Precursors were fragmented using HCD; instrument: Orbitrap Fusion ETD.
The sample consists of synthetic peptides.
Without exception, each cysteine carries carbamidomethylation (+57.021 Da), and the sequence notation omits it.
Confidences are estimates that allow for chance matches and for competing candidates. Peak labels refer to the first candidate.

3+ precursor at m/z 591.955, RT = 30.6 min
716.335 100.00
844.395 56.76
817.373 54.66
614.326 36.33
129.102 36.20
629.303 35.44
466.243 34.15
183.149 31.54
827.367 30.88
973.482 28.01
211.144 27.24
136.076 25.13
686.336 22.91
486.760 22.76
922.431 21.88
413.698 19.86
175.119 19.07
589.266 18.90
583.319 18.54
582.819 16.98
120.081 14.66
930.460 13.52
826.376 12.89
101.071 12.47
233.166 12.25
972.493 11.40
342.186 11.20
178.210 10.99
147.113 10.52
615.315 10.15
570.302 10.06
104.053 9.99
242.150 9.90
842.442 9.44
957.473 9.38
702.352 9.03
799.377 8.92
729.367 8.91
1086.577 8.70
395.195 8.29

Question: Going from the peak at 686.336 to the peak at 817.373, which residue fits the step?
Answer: They sit 131.037 apart, and that matches methionine (M) (residue mass 131.040).

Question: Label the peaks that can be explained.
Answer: y1 +R at 175.119 | y3 +YQ at 466.243 | y4 +Y at 629.303 | y5 +S at 716.335 | y6 +Q at 844.395 | y7 +I at 957.473 | b6 at 686.336 | b7 +M at 817.373 | b8 +I at 930.460 | y6-H2O at 826.376 | y6-NH3 at 827.367 | y6-H2O^2+ at 413.698 | b7-H2O at 799.377 | int IQ at 242.150 | immonium Q at 101.071 | immonium M at 104.053 | immonium Y at 136.076

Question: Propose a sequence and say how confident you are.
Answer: VEKEEAMIQSYYQR
Certainty: 99%
Competing matches: none in contention

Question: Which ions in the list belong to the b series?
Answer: b6, b7 and b8.

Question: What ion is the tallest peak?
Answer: m/z 716.335 is identified as y5, representing the last 5 residues (SYYQR), charge 1+.